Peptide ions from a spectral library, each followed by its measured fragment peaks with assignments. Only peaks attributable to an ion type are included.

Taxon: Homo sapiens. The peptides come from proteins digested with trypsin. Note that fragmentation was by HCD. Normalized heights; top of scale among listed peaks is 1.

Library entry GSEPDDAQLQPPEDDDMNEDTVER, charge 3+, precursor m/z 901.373
• 175.119: 0.02 y1
• 227.102: 0.01 internal EP
• 256.094: 0.02 b3-18
• 304.162: 0.01 y2
• 324.155: 0.02 internal PPE
• 328.114: 0.03 internal PDD
• 399.151: 0.02 internal PDDA
• 504.277: 0.05 y4
• 527.210: 0.04 internal PDDAQ
• 554.211: 0.02 internal PPEDD
• 619.306: 0.03 y5
• 640.294: 0.03 internal PDDAQL
• 654.238: 0.01 b7-18
• 669.235: 0.03 internal PPEDDD
• 672.248: 0.02 b7
• 748.346: 0.02 y6
• 782.299: 0.02 b8-18
• 782.806: 0.08 y13(2+)
• 800.304: 0.03 b8
• 822.328: 0.03 y14-18(2+)
• 822.826: 0.04 y14-17(2+)
• 831.333: 1.00 y14(2+)
• 862.391: 0.04 y7
• 886.357: 0.03 y15-18(2+)
• 913.391: 0.03 b9
• 993.430: 0.04 y8
• 1023.440: 0.06 b10-18
• 1024.431: 0.05 b10-17
• 1041.450: 0.09 b10
• 1108.460: 0.02 y9
• 1223.485: 0.02 y10
• 1338.519: 0.02 y11
• 1467.562: 0.01 y12
• 1564.602: 0.02 y13
• 1661.664: 0.02 y14
Chance of being right: 0.99

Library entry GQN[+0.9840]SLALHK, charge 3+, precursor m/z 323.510
• 110.071: 0.29 immonium H
• 129.101: 0.06 y1-18
• 130.086: 0.09 y1-17
• 147.113: 0.13 y1
• 158.092: 0.06 a2
• 169.060: 0.26 b2-17
• 173.128: 0.24 internal SL-28
• 175.071: 0.25 internal N[+0.9840]S-28
• 186.087: 0.22 b2
• 199.131: 0.07 y3(2+)
• 201.124: 0.05 internal SL
• 203.065: 0.15 internal N[+0.9840]S
• 223.154: 0.04 internal LH-28
• 234.649: 0.15 y4(2+)
• 251.149: 0.23 internal LH
• 266.160: 0.18 y2-18
• 284.087: 0.05 b3-17
• 284.171: 0.65 y2
• 291.192: 0.10 y5(2+)
• 301.112: 0.04 b3
• 334.707: 0.19 y6(2+)
• 371.118: 0.05 b4-17
• 383.216: 0.09 y7-18(2+)
• 392.221: 0.15 y7(2+)
• 397.254: 0.39 y3
• 435.269: 0.05 internal LALH
• 447.736: 0.28 y8-17(2+)
• 450.283: 0.05 y4-18
• 468.291: 1.00 y4
• 581.375: 0.31 y5
• 668.402: 0.05 y6
Chance of being right: 0.99

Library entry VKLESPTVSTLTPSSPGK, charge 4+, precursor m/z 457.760
• 129.104: 0.73 y1-18
• 130.089: 0.16 y1-17
• 147.115: 0.25 y1
• 157.100: 0.08 internal SP-28
• 167.084: 0.05 internal SP-18
• 171.116: 0.08 internal PT-28
• 173.132: 0.09 internal TV-28
• 181.100: 0.04 internal PT-18
• 185.095: 0.09 internal SP
• 186.127: 0.05 y2-18
• 187.147: 0.13 internal TL-28
• 199.111: 0.09 internal PT
• 201.127: 0.08 internal TV
• 204.138: 0.16 y2
• 215.142: 0.11 internal TL
• 228.175: 0.14 b2
• 283.181: 0.18 y3-18
• 286.660: 0.72 y6(2+)
• 301.192: 0.90 y3
• 370.215: 0.11 y4-18
• 388.225: 0.27 y4
• 418.753: 0.08 b8-18(2+)
• 475.261: 0.29 y5
• 554.306: 0.09 y6-18
• 557.338: 0.12 b5
• 572.314: 1.00 y6
• 673.362: 0.08 y7
• 737.432: 0.17 b7-18
• 755.439: 0.10 b7
• 854.508: 0.08 b8
• 1024.583: 0.09 b10-18
Chance of being right: 0.99